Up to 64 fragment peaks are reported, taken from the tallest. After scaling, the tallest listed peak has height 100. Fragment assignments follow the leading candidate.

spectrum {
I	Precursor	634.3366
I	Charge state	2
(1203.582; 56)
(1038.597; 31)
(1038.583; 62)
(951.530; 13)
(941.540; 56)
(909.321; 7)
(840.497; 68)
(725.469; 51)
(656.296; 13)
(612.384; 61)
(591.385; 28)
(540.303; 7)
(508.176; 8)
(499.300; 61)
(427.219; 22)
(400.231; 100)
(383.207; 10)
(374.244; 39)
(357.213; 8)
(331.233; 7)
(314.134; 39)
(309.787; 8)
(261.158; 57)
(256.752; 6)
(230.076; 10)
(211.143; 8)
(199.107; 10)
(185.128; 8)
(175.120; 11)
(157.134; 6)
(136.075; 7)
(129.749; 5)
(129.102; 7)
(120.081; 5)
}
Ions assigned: y1 175.120, internal PT 199.107, b2 230.076, internal PTD 314.134, y3-17 383.207, y3 400.231, internal PTDL 427.219, y4 499.300, internal PTDLI 540.303, y5 612.384, b6 656.296, y6 725.469, y7 840.497, y8 941.540, y9 1038.597
Sequence: DNPTDLIVPQR 0.99
Calculated mass: 1266.6568 Da | Mass error: +1.4 ppm | Share of listed intensity explained: 61% | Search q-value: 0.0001 | Source protein: PHD finger protein rhinoceros (LOC113508782, A0A7E5X5F8) | Location: 875-885 | Species: Trichoplusia ni | Measured neutral mass: 1266.659 Da | Stretches of unproven order: D1-N2, P9-Q10

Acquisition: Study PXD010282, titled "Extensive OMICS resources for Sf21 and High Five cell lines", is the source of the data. Species in the dataset: Spodoptera frugiperda and Trichoplusia ni. Experimental condition: strain: High Five; material: cells; extract: tryptic peptides, high pH reversed-phase prefractionated; method: MaxQuant Andromeda peak list, HCD FTMS. The peptides result from digestion with trypsin. Multiply charged fragments may be listed at their singly charged m/z, since the data were charge-deconvoluted.